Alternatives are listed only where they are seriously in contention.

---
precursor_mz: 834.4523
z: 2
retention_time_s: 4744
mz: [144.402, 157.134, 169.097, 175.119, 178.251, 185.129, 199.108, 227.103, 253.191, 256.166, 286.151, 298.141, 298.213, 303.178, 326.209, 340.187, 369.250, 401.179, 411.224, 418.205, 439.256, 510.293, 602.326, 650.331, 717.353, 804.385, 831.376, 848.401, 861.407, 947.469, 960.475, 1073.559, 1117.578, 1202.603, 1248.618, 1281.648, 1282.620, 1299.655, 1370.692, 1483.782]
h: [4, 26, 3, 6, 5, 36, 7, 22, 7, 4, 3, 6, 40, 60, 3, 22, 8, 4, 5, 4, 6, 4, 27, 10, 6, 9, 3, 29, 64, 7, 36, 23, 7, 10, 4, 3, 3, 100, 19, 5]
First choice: AIIAPELVGSDALDQR
Probability correct: 99%
Alternative assignments: none
Chemical formula: C72H122N20O25 | Theoretical neutral mass: 1666.8890 Da | Share of listed intensity explained: 88% | Bonds covered: 13 of 15 | Measured neutral mass: 1666.890 Da | Peptide ends: one end was not made by the enzyme
Fragment annotation: y(1) 175.119, y(2) 303.178, y(3) 418.205, y(5) 602.326, y(6) 717.353, y(7) 804.385, y(8) 861.407, y(9) 960.475, y(10) 1073.559, y(11) 1202.603, y(12) 1299.655, y(12)(2+) 650.331, y(13) 1370.692, y(14) 1483.782, b(2) 185.129, b(3) 298.213, b(4) 369.250, y(2)-NH3 286.151, y(3)-NH3 401.179, y(12)-H2O 1281.648, y(12)-NH3 1282.620, a(2) 157.134, internal-AP 169.097, internal-PE-CO 199.108, internal-PE 227.103, internal-APE 298.141, internal-PEL 340.187, internal-IAPE 411.224, internal-PELV 439.256

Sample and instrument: This sample is of Moorella thermoacetica ATCC 39073 origin. Sample details: strain: ATCC 39073. The peptides come from proteins digested with trypsin. The instrument in this experiment was Orbitrap Fusion Lumos; ions were fragmented by HCD.